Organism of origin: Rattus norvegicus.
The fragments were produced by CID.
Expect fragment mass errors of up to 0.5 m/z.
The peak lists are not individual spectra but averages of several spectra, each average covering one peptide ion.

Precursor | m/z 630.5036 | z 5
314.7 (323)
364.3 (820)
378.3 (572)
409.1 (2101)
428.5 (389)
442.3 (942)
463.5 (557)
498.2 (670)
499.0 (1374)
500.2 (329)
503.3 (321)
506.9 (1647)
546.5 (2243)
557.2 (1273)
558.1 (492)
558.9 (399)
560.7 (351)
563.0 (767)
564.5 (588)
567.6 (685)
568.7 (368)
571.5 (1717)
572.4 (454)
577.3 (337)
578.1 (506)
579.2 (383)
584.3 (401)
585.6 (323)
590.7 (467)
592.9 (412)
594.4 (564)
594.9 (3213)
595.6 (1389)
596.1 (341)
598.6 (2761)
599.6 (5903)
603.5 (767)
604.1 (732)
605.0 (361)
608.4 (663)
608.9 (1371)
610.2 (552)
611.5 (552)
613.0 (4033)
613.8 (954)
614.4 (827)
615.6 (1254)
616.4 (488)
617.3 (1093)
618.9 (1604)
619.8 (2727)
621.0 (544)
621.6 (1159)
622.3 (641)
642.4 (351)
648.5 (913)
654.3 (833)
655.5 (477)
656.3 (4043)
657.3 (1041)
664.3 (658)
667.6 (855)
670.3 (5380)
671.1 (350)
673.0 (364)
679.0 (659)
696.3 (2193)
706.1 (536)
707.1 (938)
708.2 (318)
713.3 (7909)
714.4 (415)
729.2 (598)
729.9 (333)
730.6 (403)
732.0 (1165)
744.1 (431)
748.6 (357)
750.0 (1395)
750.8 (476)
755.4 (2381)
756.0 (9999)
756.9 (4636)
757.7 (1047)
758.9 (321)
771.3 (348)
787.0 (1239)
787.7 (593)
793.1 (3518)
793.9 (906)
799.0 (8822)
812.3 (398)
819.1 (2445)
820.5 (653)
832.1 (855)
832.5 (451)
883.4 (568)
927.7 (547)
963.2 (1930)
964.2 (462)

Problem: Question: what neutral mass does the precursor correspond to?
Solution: Computed: 3147.482 Da. Method: (m/z − 1.00728) × 5.

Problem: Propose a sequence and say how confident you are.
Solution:
1) IRDDGVVQEEQSRPEDAPSDLSAPHSSAR | 0.99

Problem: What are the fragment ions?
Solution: 442.3 (b8 2+); 506.9 (b9 2+); 546.5 (y16 3+); 557.2 (y5 or b5); 571.5 (b10 2+); 598.6 (y17 3+); 613.0 (y12 2+); 618.9 (b16 3+); 648.5 (y13 2+); 654.3 (y6); 656.3 (b6); 657.3 (b6 13C); 670.3 (y19 3+); 713.3 (y20 3+); 755.4 (b7); 756.0 (y21 3+); 799.0 (y22 3+); 819.1 (y16 2+); 883.4 (b8); 963.2 (b17 2+)

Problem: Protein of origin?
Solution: Serine/threonine-protein phosphatase 4 regulatory subunit 1 (Ppp4r1, Q8VI02), residues 345 to 373.

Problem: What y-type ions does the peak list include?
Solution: y6, y12, y13, y16, y17, y19, y20, y21 and y22.